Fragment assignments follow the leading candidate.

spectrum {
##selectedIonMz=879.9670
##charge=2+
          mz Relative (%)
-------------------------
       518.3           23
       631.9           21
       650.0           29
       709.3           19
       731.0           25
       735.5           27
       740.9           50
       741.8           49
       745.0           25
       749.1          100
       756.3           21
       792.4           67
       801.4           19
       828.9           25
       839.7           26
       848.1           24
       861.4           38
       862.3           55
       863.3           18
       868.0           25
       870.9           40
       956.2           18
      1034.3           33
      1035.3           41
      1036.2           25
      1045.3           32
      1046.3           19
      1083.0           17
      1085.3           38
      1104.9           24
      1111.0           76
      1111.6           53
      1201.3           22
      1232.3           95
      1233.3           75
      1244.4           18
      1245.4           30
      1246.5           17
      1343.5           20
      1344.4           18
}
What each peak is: 756.3 [y7]; 1085.3 [y10]; 1232.3 [y11]; 1343.5 [b12]; 870.9 [precursor-H2O^2]; 1233.3 [y11 13C]; 1344.4 [b12 13C]
Possible sequences:
* VVQSIFEAEQLVDGPK	probable
Mods: none
Chemical formula: C79H127N19O26
Theoretical neutral mass: 1757.9200 Da
Precursor error: -0.3 ppm
Cleavages seen: 4 of 15
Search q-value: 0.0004
Protein: Cyclic phosphodiesterase (KP509_32G007300, A0A8T2QSW2)
Position in protein: 109-124
Observed mass: 1757.919 Da

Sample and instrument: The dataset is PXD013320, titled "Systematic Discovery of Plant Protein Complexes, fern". Sample organism: Ceratopteris richardii. The sample: run type: fraction series; material: frond extract; extract: native extract, size exclusion chromatography. Cleavage enzyme: trypsin. The mass spectrometer was Orbitrap Fusion. Fragment masses are of low resolution, good to about 0.5 m/z.